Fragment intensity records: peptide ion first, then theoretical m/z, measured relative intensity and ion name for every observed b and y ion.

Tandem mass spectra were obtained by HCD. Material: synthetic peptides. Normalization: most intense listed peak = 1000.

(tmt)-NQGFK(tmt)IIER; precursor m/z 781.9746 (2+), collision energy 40
<peaks>
175.12: I = 1000 y1
304.16: I = 90 y2
344.21: I = 380 b1
417.25: I = 140 y3
472.27: I = 170 b2
517.31: I = 250 b5++
529.29: I = 130 b3
530.33: I = 100 y4
573.86: I = 310 b6++
630.40: I = 150 b7++
676.36: I = 180 b4
694.92: I = 120 b8++
1033.62: I = 170 b5
1091.68: I = 190 y7
1219.74: I = 170 y8
1388.83: I = 370 b8
</peaks>

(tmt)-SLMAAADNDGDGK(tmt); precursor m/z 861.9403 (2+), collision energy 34
<peaks>
317.20: I = 300 b1
376.28: I = 90 y1
430.29: I = 340 b2
433.30: I = 1000 y2
548.32: I = 30 y3
561.33: I = 430 b3
605.35: I = 560 y4
632.36: I = 430 b4
703.40: I = 290 b5
720.37: I = 70 y5
774.44: I = 130 b6
834.42: I = 330 y6
889.47: I = 370 b7
949.44: I = 130 y7
1003.51: I = 50 b8
1020.48: I = 200 y8
1091.52: I = 170 y9
1118.53: I = 230 b9
1162.55: I = 160 y10
1175.56: I = 20 b10
1290.58: I = 280 b11
1293.59: I = 150 y11
1406.68: I = 50 y12
</peaks>

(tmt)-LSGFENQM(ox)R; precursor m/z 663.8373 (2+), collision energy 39
<peaks>
175.12: I = 1000 y1
322.15: I = 20 y2
343.25: I = 820 b1
430.29: I = 310 b2
487.31: I = 440 b3
564.26: I = 30 y4
634.38: I = 530 b4
763.42: I = 470 b5
877.46: I = 250 b6
984.42: I = 20 y8
1005.52: I = 120 b7
</peaks>

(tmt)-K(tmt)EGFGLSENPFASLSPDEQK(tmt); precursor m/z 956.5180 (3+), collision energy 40
<peaks>
294.22: I = 40 b1++
358.74: I = 80 b2++
376.28: I = 1000 y1
387.25: I = 60 b3++
460.78: I = 110 b4++
489.29: I = 290 b5++
504.33: I = 270 y2
545.84: I = 250 b6++
587.43: I = 230 b1
589.35: I = 340 b7++
633.38: I = 370 y3
653.87: I = 400 b8++
710.90: I = 750 b9++
716.47: I = 110 b2
748.40: I = 160 y4
759.42: I = 120 b10++
773.49: I = 60 b3
832.96: I = 40 b11++
845.46: I = 540 y5
932.49: I = 250 y6
977.58: I = 160 b5
1045.57: I = 90 y7
1090.67: I = 80 b6
1132.60: I = 130 y8
1177.70: I = 50 b7
1246.64: I = 50 b19++
1306.74: I = 80 b8
1420.78: I = 150 b9
</peaks>

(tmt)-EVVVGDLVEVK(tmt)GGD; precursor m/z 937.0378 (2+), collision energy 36
<peaks>
359.21: I = 840 b1
458.28: I = 970 b2
557.35: I = 1000 b3
605.35: I = 520 y4
656.42: I = 500 b4
704.41: I = 390 y5
713.44: I = 90 b5
813.50: I = 320 b11++
828.47: I = 730 b6
833.46: I = 330 y6
842.01: I = 120 b12++
870.52: I = 140 b13++
932.53: I = 190 y7
941.55: I = 290 b7
1040.62: I = 210 b8
1045.61: I = 340 y8
1160.64: I = 70 y9
1169.66: I = 290 b9
1217.66: I = 460 y10
1268.73: I = 130 b10
1316.73: I = 300 y11
1415.79: I = 190 y12
1514.86: I = 80 y13
</peaks>

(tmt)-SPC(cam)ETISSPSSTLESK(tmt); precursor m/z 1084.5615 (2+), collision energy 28
<peaks>
317.20: I = 1000 b1
376.28: I = 270 y1
463.31: I = 590 y2
574.29: I = 70 b3
592.35: I = 200 y3
703.33: I = 330 b4
705.43: I = 120 y4
804.38: I = 270 b5
806.48: I = 90 y5
893.51: I = 100 y6
917.46: I = 480 b6
926.46: I = 640 y15++
980.55: I = 40 y7
1004.49: I = 300 b7
1077.60: I = 710 y8
1091.52: I = 350 b8
1164.63: I = 240 y9
1251.66: I = 350 y10
1275.61: I = 20 b10
1364.75: I = 70 y11
1465.79: I = 90 y12
1576.77: I = 30 b13
1705.82: I = 40 b14
1851.92: I = 60 y15
</peaks>

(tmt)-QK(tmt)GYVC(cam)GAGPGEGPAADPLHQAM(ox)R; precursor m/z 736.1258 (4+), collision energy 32
<peaks>
175.12: I = 80 y1
329.66: I = 160 y5++
393.19: I = 80 y3
434.73: I = 560 y7++
468.29: I = 80 b4++
492.24: I = 120 y8++
517.82: I = 160 b5++
521.25: I = 120 y4
527.76: I = 40 y9++
597.84: I = 120 b6++
611.80: I = 120 y11++
626.35: I = 200 b7++
640.31: I = 120 y12++
658.31: I = 160 y5
661.87: I = 520 b8++
690.38: I = 1000 b9++
767.42: I = 240 b11++
781.87: I = 40 y15++
831.94: I = 480 b12++
860.45: I = 840 b13++
868.45: I = 320 y7
944.49: I = 80 b15++
980.01: I = 40 b16++
983.47: I = 120 y8
1037.53: I = 280 b17++
1054.51: I = 40 y9
</peaks>